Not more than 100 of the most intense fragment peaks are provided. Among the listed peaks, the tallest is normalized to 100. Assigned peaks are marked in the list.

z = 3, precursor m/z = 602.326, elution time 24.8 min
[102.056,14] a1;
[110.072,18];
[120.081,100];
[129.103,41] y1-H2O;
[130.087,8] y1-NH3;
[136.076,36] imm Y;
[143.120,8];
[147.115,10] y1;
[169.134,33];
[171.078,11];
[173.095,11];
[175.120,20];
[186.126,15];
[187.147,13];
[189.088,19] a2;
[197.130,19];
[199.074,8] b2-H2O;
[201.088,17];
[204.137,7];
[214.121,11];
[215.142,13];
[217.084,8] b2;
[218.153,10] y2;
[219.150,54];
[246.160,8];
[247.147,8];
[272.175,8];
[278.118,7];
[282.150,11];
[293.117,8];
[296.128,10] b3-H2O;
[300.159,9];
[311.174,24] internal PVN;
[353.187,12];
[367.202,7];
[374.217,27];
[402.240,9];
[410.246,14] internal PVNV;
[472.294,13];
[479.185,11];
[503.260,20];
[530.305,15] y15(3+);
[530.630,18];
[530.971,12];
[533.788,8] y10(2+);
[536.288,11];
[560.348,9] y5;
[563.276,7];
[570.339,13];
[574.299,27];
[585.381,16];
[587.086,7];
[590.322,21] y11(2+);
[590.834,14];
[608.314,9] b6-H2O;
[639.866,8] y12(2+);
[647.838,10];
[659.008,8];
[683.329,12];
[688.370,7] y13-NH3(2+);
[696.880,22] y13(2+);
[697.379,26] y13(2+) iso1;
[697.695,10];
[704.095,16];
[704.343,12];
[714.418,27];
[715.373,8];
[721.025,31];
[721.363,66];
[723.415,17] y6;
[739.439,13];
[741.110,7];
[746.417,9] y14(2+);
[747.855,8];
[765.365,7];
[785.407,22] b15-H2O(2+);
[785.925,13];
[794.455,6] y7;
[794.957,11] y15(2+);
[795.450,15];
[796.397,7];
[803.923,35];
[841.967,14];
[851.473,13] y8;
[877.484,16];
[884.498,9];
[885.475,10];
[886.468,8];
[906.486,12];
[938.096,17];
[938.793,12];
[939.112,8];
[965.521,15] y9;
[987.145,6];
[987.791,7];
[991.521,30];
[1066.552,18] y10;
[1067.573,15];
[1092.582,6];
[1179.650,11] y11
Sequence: ESPVNVLTNGAYDKVAK
Certainty: 99%
Competing matches: none
Modifications: none
Chemical formula: C79H129N21O27
Monoisotopic mass: 1803.9367 Da
Intensity explained: 29%
Bond coverage: 13 of 16
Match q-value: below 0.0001
Protein match: Formate dehydrogenase (DEACI_0613, A0A8S0WMR2)
Location: 505-521
Order taken from the database: E1-S2, D13-V15

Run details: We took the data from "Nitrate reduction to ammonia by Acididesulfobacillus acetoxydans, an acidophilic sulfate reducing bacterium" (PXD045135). The biological source of the sample is Acididesulfobacillus acetoxydans. Experimental condition: strain: DSM 29876; material: cells; medium: anoxic basal medium with glycerol and yeast extract; time: mid-exponential phase; treatment: nitrate as electron acceptor (20 mM nitrate). Cleaved with trypsin. Run on Orbitrap Exploris 480, fragmented with HCD.